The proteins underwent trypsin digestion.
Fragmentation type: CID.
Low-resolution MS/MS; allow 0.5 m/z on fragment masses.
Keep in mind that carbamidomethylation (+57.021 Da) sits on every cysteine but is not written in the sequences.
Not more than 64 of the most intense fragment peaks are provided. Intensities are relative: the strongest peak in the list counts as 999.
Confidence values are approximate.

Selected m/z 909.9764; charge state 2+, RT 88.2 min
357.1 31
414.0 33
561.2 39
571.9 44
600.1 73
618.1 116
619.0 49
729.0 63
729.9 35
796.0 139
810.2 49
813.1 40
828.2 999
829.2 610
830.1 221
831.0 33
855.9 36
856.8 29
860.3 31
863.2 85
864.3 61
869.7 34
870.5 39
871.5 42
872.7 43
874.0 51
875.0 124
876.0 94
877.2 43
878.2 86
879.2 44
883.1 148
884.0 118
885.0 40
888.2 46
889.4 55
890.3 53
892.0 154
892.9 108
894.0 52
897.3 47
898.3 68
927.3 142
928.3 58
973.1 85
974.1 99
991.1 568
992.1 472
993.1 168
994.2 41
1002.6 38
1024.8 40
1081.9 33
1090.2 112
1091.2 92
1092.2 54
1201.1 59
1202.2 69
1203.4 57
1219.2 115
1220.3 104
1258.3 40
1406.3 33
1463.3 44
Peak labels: {"y5": 561.2, "y6": 618.1, "y8": 828.2, "y9": 927.3, "y10": 1090.2, "y11": 1219.2, "y14++": 796.0, "b3": 357.1, "b4": 414.0, "b6": 729.0, "b7": 892.0, "b8": 991.1, "b11": 1258.3, "y8-H2O": 810.2, "b7-H2O": 874.0, "b7-NH3": 875.0, "b8-H2O": 973.1, "b8-NH3": 974.1, "a5": 571.9, "y6 M+1": 619.0, "b6 M+1": 729.9, "y8 M+1": 829.2, "b7 M+1": 892.9, "y9 M+1": 928.3, "y10 M+1": 1091.2, "y11 M+1": 1220.3}
Leading candidate: DIQGWEYVPLGPFLGK
How sure: 0.99
Mods: none
Chemical formula: C88H127N19O23
Precursor mass error: +1.7 ppm
Cleavages seen: 9 of 15
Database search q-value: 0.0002
Order not fixed by the main ion series: D1-I2, P9-L10, P12-K16